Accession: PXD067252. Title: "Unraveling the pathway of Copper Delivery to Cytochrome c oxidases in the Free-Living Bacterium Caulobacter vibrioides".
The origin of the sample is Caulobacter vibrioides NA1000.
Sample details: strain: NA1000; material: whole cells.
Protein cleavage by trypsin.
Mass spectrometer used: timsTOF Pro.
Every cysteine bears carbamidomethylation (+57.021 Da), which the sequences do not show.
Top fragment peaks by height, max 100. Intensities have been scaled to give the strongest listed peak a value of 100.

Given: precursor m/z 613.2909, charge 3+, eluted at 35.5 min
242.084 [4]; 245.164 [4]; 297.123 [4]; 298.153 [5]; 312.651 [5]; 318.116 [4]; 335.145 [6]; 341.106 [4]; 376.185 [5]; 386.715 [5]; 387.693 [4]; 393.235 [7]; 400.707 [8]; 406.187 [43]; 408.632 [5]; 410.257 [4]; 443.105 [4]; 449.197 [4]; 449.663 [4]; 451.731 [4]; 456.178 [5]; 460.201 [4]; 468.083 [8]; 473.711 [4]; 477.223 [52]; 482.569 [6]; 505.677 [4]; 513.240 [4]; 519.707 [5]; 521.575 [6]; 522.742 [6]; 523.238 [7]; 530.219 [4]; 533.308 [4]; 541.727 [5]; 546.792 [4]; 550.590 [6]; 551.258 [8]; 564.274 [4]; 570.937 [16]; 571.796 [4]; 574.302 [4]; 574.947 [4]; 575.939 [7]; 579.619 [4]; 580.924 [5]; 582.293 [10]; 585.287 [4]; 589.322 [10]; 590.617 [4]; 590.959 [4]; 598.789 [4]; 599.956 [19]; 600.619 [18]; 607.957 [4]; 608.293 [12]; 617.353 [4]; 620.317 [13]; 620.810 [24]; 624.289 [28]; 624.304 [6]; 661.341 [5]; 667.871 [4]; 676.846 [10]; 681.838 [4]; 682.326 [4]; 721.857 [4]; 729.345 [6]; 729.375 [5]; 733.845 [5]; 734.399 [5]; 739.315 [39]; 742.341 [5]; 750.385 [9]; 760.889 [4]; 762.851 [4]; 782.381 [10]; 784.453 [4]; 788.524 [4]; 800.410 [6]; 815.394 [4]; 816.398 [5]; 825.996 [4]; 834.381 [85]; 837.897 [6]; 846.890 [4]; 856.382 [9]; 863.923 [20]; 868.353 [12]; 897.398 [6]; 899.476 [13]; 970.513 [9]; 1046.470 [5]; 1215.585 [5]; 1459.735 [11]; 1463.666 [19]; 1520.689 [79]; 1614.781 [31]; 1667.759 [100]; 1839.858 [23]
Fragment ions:
312.651 → y5^2
335.145 → y2
406.187 → y3
460.201 → y4-NH3
477.223 → y4
598.789 → b12-H2O^2
624.289 → y5
739.315 → y6
784.453 → b8
834.381 → y15^2
868.353 → y7
899.476 → b9
970.513 → b10
1463.666 → y13
1520.689 → y14
1667.759 → y15
ID: GLFGGRPVDAEDFAACR
Probability: 99%
Mods: only the fixed ones; Calculated monoisotopic mass: 1836.8577 Da; Mass error: -3.7 ppm; Backbone bonds with an ion: 11 of 16; Precursor neutral mass: 1836.851 Da; Order not fixed by the main ion series: G1-L2, G5-V8, C16-R17